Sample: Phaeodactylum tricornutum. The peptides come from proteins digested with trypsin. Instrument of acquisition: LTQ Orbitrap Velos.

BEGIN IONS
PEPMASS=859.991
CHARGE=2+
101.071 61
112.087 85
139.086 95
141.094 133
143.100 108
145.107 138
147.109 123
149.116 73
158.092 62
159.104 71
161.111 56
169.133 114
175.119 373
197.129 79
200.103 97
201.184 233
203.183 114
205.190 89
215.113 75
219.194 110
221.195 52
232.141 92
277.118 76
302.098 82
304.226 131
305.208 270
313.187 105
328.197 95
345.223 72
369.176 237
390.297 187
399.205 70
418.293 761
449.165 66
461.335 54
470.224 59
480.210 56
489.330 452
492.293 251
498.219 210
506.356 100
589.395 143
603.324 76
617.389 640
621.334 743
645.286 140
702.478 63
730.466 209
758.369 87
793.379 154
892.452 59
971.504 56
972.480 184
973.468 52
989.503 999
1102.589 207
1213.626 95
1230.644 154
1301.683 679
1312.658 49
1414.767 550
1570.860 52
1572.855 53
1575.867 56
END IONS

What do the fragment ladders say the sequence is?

The 2+ precursor ion, m/z 859.991, has neutral mass 1717.967 Da.

y-ion series, C-terminus onward, starting at 19.018 (water plus a proton):
y1 175.119: +156.101 = R
y2 232.141: +57.022 = G
y3 345.223: +113.082 = L/I
y4 492.293: +147.070 = F
y5 621.334: +129.041 = E
y7 793.379: +172.045 = a gap that fits D + G (order open)
y8 892.452: +99.073 = V
y9 989.503: +97.051 = P
y10 1102.589: +113.086 = L/I
y11 1230.644: +128.055 = Q
y12 1301.683: +71.039 = A
Difference between MH+ and the last y ion: 417.29 = L/I with the terminal +304.21

Take a proton (1.007) as the start and read the b series from the N-terminus:
b1 418.293: +417.286 = L/I with the terminal +304.21
b2 489.330: +71.037 = A
b3 617.389: +128.059 = Q
b4 730.466: +113.077 = L/I

Together the steps give (+304.21)-LAQLPV[172.045 Da]EFLGR, with each open stretch written as its mass. Mass does not tell L from I, so L stands for either.

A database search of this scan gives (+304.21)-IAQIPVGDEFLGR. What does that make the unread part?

172.045 = GD (calculated 172.048)
Its calculated mass is 1717.967 Da, and the precursor gives 1717.967.

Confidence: 0.99
Assignments: 989.50 -> y(9); 418.29 -> b(1); 621.33 -> y(5); 1301.68 -> y(12); 617.39 -> b(3); 489.33 -> b(2); 175.12 -> y(1); 492.29 -> y(4); 369.18 -> int PVGD; 498.22 -> int PVGDE; 730.47 -> b(4); 1102.59 -> y(10); 390.30 -> a(1); 972.48 -> y(9)-NH3; 793.38 -> y(7); 1230.64 -> y(11); 589.40 -> a(3); 645.29 -> int PVGDEF; 169.13 -> int PV-CO; 313.19 -> int AQI; 200.10 -> int AQ; 328.20 -> y(3)-NH3; 1213.63 -> y(11)-NH3; 232.14 -> y(2); 112.09 -> immonium R-NH3; 302.10 -> int GDE; 197.13 -> int PV; 277.12 -> int EF; 603.32 -> y(5)-H2O; 215.11 -> y(2)-NH3; 345.22 -> y(3); 449.17 -> int GDEF; 702.48 -> a(4); 158.09 -> y(1)-NH3; 101.07 -> immonium Q; 892.45 -> y(8); 971.50 -> y(9)-H2O; 461.34 -> a(2)